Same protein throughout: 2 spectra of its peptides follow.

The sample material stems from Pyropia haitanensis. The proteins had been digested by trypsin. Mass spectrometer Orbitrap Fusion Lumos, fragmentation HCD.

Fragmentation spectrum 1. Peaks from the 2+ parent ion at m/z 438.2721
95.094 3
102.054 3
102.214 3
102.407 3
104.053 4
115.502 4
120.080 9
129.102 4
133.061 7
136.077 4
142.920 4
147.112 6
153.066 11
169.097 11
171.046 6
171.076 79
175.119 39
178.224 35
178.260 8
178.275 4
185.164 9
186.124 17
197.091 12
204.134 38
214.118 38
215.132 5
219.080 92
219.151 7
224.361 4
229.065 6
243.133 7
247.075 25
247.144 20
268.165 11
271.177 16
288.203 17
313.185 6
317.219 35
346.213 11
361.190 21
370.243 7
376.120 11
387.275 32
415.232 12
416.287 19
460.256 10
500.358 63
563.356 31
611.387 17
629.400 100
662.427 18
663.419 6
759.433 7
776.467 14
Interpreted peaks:
- 147.11: y1
- 204.13: y2
- 317.22: y3
- 416.29: y4
- 563.36: y5
- 662.43: y6
- 776.47: y7
- 214.12: b2
- 313.19: b3
- 460.26: b4
- 129.10: y1-H2O
- 759.43: y7-NH3
- 197.09: b2-NH3
- 186.12: a2
- 346.21: internal VFV
- 361.19: internal NVF
- 120.08: F immonium
Proposed peptide: VNVFVIGK
Confidence: 0.99
Next best: n/a
Probably co-isolated: DMEIVLR/2 at m/z 438.24, with y1 175.12, b2 247.08, y2 288.20, b3 376.12, y3 387.28, y4 500.36, y5 629.40

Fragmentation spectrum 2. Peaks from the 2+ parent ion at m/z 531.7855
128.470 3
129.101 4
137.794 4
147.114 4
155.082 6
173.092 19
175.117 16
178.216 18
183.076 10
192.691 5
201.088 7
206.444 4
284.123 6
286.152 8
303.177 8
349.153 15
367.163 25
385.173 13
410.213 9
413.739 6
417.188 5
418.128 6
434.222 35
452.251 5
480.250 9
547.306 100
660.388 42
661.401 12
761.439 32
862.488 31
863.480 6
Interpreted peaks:
- 175.12: y1
- 303.18: y2
- 434.22: y3
- 547.31: y4
- 660.39: y5
- 761.44: y6
- 862.49: y7
- 201.09: b2
- 286.15: y2-NH3
- 417.19: y3-NH3
- 183.08: b2-H2O
- 284.12: b3-H2O
- 385.17: b4-H2O
- 173.09: a2
Proposed peptide: EATTILMQR
Confidence: 0.99
Next best: n/a

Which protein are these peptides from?
Uncharacterized protein (I4F81_002463, A0ACC3BQ52, Pyropia yezoensis).

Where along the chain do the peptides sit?
EATTILMQR (60-68), VNVFVIGK (223-230).

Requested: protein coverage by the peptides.
Coverage: 17 of 261 residues, 7%.